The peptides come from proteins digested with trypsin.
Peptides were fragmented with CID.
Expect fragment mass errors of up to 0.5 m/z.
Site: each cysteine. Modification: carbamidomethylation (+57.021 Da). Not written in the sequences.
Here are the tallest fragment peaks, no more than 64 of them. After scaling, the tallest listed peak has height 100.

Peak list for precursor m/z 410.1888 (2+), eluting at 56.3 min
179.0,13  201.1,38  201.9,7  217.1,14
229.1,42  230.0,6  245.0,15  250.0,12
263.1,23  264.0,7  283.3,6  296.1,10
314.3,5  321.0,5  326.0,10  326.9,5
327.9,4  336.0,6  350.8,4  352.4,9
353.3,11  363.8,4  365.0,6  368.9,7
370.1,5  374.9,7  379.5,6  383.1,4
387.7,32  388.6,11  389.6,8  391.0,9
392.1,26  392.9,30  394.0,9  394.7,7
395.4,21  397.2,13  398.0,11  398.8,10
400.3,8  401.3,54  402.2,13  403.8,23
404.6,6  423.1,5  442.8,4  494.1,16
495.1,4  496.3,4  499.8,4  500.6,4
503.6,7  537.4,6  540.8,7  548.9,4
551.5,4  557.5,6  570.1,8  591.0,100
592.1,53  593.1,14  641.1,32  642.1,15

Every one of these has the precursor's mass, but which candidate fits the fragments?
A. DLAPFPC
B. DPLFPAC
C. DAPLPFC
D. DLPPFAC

Which one? D, DLPPFAC. The b and y ions that match come to 6 for A, 6 for B, 6 for C and 10 for D.

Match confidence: 0.95
Explained peaks: 179.0 is y1, 201.1 is a2, 229.1 is b2, 250.0 is y2, 326.0 is b3, 397.2 is y3, 401.3 is prec-H2O^2, 423.1 is b4, 494.1 is y4, 495.1 is y4 M+1, 570.1 is b5, 591.0 is y5, 641.1 is b6, 642.1 is b6 M+1